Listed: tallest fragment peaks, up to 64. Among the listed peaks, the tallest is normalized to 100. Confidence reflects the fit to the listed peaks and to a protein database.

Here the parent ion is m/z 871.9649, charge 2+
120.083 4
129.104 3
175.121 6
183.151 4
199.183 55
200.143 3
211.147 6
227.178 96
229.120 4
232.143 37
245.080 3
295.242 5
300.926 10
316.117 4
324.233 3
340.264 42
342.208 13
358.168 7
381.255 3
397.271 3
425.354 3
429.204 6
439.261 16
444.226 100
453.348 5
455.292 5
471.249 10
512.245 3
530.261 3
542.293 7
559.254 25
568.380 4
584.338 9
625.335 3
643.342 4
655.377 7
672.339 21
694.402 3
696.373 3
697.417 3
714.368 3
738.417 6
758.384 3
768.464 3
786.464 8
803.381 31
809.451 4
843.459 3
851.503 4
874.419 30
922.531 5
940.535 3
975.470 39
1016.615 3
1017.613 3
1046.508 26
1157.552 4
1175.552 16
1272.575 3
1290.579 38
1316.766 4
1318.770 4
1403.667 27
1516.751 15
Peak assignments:
175.121 → y1
232.143 → y2
444.226 → y4
559.254 → y5
672.339 → y6
803.381 → y7
874.419 → y8
975.470 → y9
1046.508 → y10
1175.552 → y11
1290.579 → y12
1403.667 → y13
1516.751 → y14
227.178 → b2
340.264 → b3
453.348 → b4
568.380 → b5
697.417 → b6
768.464 → b7
429.204 → y8-17(2+)
1272.575 → y12-18
851.503 → b8-18
922.531 → b9-18
199.183 → a2
425.354 → a4
229.120 → internal LD
245.080 → internal DE
316.117 → internal DEA
342.208 → internal ILD
358.168 → internal LDE
455.292 → internal IILD
471.249 → internal ILDE
First choice: IIILDEATAMLDPDGR [99%]
Elemental formula: C75H127N19O26S | Precursor error: +13.3 ppm | Matched intensity: 82% | Cleavages seen: 13 of 15

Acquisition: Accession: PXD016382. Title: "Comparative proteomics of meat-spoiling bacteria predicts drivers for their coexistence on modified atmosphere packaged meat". Recorded for this sample: material: bacterial cells; medium: meat simulation medium; time: exponential growth phase. Proteins were cut into peptides with trypsin. These are HCD spectra acquired on Q Exactive HF-X.